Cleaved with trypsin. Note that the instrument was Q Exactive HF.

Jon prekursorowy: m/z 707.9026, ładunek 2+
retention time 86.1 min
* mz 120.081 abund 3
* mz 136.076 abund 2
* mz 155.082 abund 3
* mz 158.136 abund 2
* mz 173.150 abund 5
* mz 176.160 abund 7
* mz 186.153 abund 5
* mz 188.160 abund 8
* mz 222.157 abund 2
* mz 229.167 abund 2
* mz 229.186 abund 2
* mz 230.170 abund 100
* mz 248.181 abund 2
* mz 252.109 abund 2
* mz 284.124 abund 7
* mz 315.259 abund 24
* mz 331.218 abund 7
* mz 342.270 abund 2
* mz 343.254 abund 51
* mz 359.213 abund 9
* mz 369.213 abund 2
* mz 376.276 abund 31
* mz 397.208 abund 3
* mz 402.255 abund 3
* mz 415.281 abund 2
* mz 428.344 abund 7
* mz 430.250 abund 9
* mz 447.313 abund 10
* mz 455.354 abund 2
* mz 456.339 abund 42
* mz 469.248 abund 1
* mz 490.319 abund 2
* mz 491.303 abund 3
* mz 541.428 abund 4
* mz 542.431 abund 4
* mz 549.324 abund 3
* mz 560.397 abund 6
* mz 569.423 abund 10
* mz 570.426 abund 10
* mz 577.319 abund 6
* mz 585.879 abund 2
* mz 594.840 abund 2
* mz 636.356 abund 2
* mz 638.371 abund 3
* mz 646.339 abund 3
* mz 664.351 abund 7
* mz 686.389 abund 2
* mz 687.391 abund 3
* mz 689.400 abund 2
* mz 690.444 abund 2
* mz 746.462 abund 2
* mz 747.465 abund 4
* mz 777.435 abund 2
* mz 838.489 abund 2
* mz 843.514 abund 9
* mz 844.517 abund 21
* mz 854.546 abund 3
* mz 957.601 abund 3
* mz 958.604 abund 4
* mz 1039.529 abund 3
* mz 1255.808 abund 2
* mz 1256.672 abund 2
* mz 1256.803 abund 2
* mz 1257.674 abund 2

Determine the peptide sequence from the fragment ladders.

Precursor: m/z 707.9026; charge: 2+; neutral mass: 1413.791 Da.

The y series is read from the C-terminus and starts from water plus a proton (19.018):
y1 376.276: +357.258 = K(+229.16)
y2 491.303: +115.027 = D
y3 638.371: +147.068 = F
y5 838.489: +200.118 = a gap consistent with L/I + S, or T + V
From: last y ion; to: whole peptide (MH+); difference: 576.31 = an open gap

Series: b; read from: N-terminus; start: a proton (1.007):
b1 359.213: +358.206 = E with the terminal +229.16
b2 430.250: +71.037 = A
b3 577.319: +147.069 = F
b4 664.351: +87.032 = S
b5 777.435: +113.084 = L/I
b7 1039.529: +262.094 = a gap consistent with D + F, or M + M
Subtracting water and the last b ion from MH+: 357.26 = K(+229.16)

Match: (tmt)-EAFSLFDK(tmt), calculated mass 1413.791 Da. These steps cannot tell L from I.

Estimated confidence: 0.99
Ion assignments: 230.170: intact tag, 376.276: y1, 359.213: b1, 430.250: b2, 664.351: b4, 331.218: a1, 577.319: b3, 491.303: y2, 402.255: a2, 1039.529: b7, 638.371: y3, 549.324: a3, 120.081: immonium F, 646.339: b4-H2O, 777.435: b5, 838.489: y5, 636.356: a4